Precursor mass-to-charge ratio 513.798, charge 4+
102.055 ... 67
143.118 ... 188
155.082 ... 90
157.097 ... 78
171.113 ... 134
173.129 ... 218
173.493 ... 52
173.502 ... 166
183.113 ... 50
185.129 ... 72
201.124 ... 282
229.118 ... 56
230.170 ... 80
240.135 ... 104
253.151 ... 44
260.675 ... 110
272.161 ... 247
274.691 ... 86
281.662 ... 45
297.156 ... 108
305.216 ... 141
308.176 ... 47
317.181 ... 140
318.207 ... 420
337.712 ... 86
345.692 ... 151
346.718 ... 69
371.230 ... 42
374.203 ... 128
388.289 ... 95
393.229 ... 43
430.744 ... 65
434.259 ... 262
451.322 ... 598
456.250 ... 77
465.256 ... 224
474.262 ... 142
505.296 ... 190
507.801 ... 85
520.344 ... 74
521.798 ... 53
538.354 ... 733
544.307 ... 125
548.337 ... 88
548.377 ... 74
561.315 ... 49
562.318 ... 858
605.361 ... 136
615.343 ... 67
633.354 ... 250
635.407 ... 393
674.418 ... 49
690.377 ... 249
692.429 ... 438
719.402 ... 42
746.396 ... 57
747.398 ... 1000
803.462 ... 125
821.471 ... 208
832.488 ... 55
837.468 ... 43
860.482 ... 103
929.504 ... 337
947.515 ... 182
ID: (+304.21)-EAGAGGLSIAVEGPSK(+304.21) with an M+1 precursor
Reliability: good
Calculated mass: 2050.1556 Da
Cleavages seen: 13 of 15
Interpreted peaks:
102.055 ... 67 E immonium
143.118 ... 188 internal GL-CO
155.082 ... 90 internal GP
157.097 ... 78 n/a
171.113 ... 134 internal GL
173.129 ... 218 internal LS-CO
173.493 ... 52 n/a
173.502 ... 166 n/a
183.113 ... 50 internal LS-H2O
185.129 ... 72 internal IA
201.124 ... 282 internal LS
229.118 ... 56 internal VE
230.170 ... 80 n/a
240.135 ... 104 n/a
253.151 ... 44 n/a
260.675 ... 110 y2-H2O++
272.161 ... 247 internal SIA
274.691 ... 86 n/a
281.662 ... 45 n/a
297.156 ... 108 n/a
305.216 ... 141 whole tag
308.176 ... 47 n/a
317.181 ... 140 n/a
318.207 ... 420 y3++
337.712 ... 86 y4-H2O++
345.692 ... 151 n/a
346.718 ... 69 y4++
371.230 ... 42 internal GLSI
374.203 ... 128 n/a
388.289 ... 95 n/a
393.229 ... 43 n/a
430.744 ... 65 n/a
434.259 ... 262 b1
451.322 ... 598 y1
456.250 ... 77 n/a
465.256 ... 224 n/a
474.262 ... 142 n/a
505.296 ... 190 b2
507.801 ... 85 n/a
520.344 ... 74 y2-H2O
521.798 ... 53 n/a
538.354 ... 733 y2
544.307 ... 125 b3-H2O
548.337 ... 88 n/a
548.377 ... 74 n/a
561.315 ... 49 n/a
562.318 ... 858 b3
605.361 ... 136 a4
615.343 ... 67 b4-H2O
633.354 ... 250 b4
635.407 ... 393 y3
674.418 ... 49 y4-H2O
690.377 ... 249 b5
692.429 ... 438 y4
719.402 ... 42 a6
746.396 ... 57 n/a
747.398 ... 1000 b6
803.462 ... 125 y5-H2O
821.471 ... 208 y5
832.488 ... 55 a7
837.468 ... 43 n/a
860.482 ... 103 b7
929.504 ... 337 b8-H2O
947.515 ... 182 b8

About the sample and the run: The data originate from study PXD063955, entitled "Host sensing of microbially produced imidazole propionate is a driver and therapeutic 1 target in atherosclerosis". The biological source of the sample is Mus musculus. Digested with trypsin. Acquisition: HCD on Orbitrap Fusion.